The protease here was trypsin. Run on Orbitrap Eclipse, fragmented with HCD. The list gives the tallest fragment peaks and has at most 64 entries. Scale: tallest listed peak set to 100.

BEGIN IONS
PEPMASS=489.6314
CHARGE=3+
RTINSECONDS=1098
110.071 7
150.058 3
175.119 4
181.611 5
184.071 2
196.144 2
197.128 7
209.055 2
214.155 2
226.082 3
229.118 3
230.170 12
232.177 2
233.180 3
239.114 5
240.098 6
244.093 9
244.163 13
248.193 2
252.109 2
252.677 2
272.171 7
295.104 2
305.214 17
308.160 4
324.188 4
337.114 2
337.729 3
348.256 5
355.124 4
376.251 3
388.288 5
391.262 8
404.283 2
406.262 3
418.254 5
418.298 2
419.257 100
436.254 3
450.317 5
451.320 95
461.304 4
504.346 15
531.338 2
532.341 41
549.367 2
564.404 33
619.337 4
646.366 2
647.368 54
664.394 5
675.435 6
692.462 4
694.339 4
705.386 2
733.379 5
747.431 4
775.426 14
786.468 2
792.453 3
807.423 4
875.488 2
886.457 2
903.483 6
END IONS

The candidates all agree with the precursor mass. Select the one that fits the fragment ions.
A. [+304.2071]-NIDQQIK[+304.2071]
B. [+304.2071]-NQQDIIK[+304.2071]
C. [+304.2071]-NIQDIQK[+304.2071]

Candidate A.

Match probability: 0.99
Labelled peaks: b1 419.26, y1 451.32, b3 647.37, b2 532.34, y2 564.40, tag ion 305.21, a2 504.35, b4 775.43, DQ internal 244.09, a1 391.26, b5 903.48, y3-NH3 675.44, y3 692.46, a4 747.43, ID internal 229.12, a5 875.49, b5-NH3 886.46